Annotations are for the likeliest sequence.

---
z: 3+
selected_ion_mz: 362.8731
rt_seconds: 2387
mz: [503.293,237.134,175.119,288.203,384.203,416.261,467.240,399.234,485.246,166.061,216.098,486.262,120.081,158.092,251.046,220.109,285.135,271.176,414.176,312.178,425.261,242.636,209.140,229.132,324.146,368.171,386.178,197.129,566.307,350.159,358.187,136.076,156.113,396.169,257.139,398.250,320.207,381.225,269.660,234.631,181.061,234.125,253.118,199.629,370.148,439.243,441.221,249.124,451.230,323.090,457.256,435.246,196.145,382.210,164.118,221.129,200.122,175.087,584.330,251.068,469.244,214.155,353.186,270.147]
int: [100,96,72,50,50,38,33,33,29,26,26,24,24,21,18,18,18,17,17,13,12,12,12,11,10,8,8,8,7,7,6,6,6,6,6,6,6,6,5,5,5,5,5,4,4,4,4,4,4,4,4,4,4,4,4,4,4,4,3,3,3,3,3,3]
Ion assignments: 120.081: imm F | 158.092: y1-NH3 | 175.119: y1 | 200.122: y3-NH3++ | 209.140: a2 | 216.098: internal SQ | 221.129: internal FT-CO | 234.125: b4-H2O++ | 237.134: b2 | 249.124: internal FT | 257.139: internal HF-CO | 271.176: y2-NH3 | 285.135: internal HF | 288.203: y2 | 384.203: b3 | 398.250: y3-H2O | 399.234: y3-NH3 | 416.261: y3 | 457.256: a4 | 467.240: b4-H2O | 485.246: b4 | 486.262: y4-NH3 | 503.293: y4 | 566.307: b5-H2O
Top hit: VHFTVSQIR
Confidence in the match: 0.99
Precursor error: -0.6 ppm; Share of listed intensity explained: 70%; Protein: Elongation factor 2 (PTSG_10759, F2UQA6); Residues: 2-10; Precursor neutral mass: 1085.597 Da

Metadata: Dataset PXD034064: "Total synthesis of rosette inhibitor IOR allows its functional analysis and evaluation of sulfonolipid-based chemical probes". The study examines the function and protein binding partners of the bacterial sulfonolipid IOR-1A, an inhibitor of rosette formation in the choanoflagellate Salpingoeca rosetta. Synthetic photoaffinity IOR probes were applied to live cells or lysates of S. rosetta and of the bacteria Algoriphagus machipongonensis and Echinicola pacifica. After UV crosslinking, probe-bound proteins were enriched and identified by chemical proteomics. Digestion protease: trypsin.